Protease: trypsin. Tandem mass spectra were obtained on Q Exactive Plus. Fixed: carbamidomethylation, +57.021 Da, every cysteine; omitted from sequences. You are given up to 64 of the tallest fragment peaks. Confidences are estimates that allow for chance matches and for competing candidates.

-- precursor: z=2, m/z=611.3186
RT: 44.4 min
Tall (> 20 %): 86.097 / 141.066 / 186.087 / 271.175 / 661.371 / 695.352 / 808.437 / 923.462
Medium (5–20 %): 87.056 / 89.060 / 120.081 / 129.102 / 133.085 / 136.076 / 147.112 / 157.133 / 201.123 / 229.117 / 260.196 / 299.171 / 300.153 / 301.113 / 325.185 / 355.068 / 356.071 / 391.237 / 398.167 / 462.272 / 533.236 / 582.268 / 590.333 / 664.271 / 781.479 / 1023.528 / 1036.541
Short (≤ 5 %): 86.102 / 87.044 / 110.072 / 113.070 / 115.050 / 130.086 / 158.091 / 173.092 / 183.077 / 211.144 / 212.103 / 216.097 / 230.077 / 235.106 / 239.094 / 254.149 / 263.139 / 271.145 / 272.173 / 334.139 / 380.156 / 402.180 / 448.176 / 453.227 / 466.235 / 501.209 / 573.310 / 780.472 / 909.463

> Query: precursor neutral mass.
In daltons, 1220.623, from (m/z − 1.00728) × 2.

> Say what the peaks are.
147.112 = y(1), 260.196 = y(2), 391.237 = y(3), 462.272 = y(4), 590.333 = y(5), 661.371 = y(6), 808.437 = y(7), 923.462 = y(8), 1036.541 = y(9), 115.050 = b(2), 186.087 = b(3), 299.171 = b(4), 129.102 = y(1)-H2O, 130.086 = y(1)-NH3, 573.310 = y(5)-NH3, 453.227 = y(8)-H2O^2, 87.056 = a(2), 158.091 = a(3), 271.175 = a(4), 201.123 = internal ID-CO, 229.117 = internal ID, 300.153 = internal AID, 334.139 = internal DFA, 402.180 = internal AQAM, 86.097 = immonium L/I, 120.081 = immonium F

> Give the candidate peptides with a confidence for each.
GGAIDFAQAMLK
Probability: 0.99

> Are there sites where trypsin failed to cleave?
No site was missed.

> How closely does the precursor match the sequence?
The calculated m/z equals 611.3184; accordingly, the error equals +0.2 ppm.

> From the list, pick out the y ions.
y1, y2, y3, y4, y5, y6, y7, y8 and y9.